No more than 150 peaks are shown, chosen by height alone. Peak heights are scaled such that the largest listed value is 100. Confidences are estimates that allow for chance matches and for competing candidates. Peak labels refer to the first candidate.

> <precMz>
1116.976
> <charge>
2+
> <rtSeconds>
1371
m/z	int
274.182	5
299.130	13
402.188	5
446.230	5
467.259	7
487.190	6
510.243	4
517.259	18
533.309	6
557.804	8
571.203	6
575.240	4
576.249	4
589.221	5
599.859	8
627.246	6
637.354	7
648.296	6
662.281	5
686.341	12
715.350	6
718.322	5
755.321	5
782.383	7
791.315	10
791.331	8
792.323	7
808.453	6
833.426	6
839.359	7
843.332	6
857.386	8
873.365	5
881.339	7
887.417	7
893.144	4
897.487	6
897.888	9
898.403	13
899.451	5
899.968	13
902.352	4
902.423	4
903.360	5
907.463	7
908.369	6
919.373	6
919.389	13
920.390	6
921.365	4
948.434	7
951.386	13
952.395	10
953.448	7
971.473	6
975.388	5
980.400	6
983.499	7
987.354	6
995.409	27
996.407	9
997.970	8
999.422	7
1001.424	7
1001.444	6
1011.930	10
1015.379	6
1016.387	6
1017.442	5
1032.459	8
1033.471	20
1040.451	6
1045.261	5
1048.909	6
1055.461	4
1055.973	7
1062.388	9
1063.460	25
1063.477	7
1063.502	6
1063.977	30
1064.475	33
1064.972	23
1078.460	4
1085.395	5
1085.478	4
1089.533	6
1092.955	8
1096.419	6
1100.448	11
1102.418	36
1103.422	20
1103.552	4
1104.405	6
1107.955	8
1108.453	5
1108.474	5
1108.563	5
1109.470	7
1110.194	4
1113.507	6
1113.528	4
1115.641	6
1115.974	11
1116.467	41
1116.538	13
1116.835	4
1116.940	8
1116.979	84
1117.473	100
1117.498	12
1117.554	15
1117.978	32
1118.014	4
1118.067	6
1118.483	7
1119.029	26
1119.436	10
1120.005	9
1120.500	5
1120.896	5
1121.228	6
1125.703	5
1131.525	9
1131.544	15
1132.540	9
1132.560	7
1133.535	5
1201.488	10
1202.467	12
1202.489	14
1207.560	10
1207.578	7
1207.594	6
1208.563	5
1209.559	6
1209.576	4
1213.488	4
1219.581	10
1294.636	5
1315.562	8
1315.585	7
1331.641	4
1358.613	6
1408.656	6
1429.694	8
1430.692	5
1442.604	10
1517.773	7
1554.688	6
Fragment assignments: nothing assigned
Call: no reliable match

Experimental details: Species of origin: Mus musculus. The study asks how macrophage metabolism and proteome are reprogrammed in two mouse models of beta-globin disorders: Berkeley sickle cell mice (Berk-ss) and beta-thalassemia mice (Hbbth3/+). Both are compared with background C57BL6/J mice. Spleen macrophages, liver macrophages and peripheral blood mononuclear cells were profiled by metabolomics and proteomics. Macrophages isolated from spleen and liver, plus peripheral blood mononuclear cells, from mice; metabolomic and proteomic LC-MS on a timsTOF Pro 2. Enzymatic digestion was performed using trypsin. Instrument = timsTOF Pro 2.